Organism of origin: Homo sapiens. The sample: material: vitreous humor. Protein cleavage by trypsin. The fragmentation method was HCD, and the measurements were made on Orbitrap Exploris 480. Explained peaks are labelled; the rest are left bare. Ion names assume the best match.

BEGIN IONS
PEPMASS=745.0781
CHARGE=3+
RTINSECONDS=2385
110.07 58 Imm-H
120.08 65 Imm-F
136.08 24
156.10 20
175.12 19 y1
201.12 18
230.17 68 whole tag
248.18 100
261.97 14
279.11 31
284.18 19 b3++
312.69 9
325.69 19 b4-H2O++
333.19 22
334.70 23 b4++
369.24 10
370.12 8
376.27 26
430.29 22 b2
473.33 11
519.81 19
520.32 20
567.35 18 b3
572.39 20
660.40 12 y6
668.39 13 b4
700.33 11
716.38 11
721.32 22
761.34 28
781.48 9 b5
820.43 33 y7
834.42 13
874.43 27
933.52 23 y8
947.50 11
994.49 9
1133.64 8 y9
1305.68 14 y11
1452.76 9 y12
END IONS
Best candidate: (tmt)-SLHTLFGDK(lac)LC(cam)TVATLR
Reliability: 75%